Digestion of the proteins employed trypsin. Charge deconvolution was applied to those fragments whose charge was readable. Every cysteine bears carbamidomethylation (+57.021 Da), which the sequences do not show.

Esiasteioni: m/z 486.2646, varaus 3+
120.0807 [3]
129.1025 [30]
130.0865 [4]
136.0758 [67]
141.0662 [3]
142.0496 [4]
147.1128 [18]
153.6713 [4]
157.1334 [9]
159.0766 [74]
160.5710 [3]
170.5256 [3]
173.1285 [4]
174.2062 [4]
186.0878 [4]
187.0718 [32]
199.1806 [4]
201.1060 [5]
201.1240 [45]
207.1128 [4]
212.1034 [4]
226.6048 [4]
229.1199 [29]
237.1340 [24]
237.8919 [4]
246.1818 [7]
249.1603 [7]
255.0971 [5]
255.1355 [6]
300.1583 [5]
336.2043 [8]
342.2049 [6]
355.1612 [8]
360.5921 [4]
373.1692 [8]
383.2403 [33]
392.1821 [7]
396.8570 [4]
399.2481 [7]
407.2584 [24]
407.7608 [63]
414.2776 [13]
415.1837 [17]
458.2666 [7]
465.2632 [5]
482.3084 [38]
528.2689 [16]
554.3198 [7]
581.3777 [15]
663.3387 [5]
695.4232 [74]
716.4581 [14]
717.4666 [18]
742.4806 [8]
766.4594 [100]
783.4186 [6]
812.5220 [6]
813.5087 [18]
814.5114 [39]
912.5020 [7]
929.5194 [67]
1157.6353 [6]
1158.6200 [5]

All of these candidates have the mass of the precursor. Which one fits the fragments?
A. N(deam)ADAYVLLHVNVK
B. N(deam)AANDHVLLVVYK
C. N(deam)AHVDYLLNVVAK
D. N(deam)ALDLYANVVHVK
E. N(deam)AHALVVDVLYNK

(D)

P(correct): 98%
Fragment matches: y1-H2O 129.1025, y1-NH3 130.0865, imm(Y) 136.0758, y1 147.1128, a2 159.0766, AN internal 186.0878, b2 187.0718, LD-CO internal 201.1240, LD internal 229.1199, VH internal 237.1340, y2 246.1818, b3 300.1583, VVH internal 336.2043, LDL internal 342.2049, y3 383.2403, DLY internal 392.1821, b4 415.1837, y8++ 465.2632, y4 482.3084, b5 528.2689, y5 581.3777, y6 695.4232, y7 766.4594, y8-NH3 912.5020, y8 929.5194, y10 1157.6353